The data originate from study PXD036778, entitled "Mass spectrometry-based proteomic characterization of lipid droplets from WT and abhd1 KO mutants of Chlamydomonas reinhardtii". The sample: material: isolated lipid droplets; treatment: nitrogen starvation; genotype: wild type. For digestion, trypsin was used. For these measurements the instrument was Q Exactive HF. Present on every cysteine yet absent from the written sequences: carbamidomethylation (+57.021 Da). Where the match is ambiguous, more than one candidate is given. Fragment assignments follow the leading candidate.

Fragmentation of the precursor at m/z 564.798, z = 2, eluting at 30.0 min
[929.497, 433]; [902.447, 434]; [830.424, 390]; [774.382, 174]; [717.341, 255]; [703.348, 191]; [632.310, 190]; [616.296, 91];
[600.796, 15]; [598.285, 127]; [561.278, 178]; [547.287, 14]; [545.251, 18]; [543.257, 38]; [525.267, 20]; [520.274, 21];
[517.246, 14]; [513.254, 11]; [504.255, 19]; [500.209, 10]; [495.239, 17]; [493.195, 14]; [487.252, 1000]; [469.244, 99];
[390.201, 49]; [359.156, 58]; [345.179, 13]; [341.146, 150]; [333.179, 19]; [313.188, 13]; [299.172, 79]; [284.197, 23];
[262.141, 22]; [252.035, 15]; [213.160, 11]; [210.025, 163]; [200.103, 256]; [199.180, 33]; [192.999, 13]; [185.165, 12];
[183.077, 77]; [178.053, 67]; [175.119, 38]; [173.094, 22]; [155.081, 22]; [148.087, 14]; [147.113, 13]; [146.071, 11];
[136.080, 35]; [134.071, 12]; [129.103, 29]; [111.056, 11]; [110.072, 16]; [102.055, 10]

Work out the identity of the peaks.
[(147.113, "y1 +K"), (262.141, "y2 +D"), (333.179, "y3 +A"), (390.201, "y4 +G"), (487.252, "y5 +P"), (616.296, "y6 +E"), (717.341, "y7 +T"), (830.424, "y8 +L"), (929.497, "y9 +V"), (200.103, "b2 +AQ"), (299.172, "b3 +V"), (129.103, "y1-H2O"), (469.244, "y5-H2O"), (598.285, "y6-H2O"), (520.274, "y10-H2O^2"), (183.077, "b2-NH3"), (155.081, "internal-PG"), (185.165, "internal-VL-CO"), (213.160, "internal-VL"), (341.146, "internal-PGAD"), (102.055, "imm. E")]

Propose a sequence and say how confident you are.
{"AQVLTEPGADK": "99%"}

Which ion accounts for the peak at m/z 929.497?
The peak at m/z 929.497 is y9: the last 9 residues (VLTEPGADK), charge 1+.

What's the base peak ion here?
Identity of m/z 487.252: y5 - the last 5 residues (PGADK), charge 1+.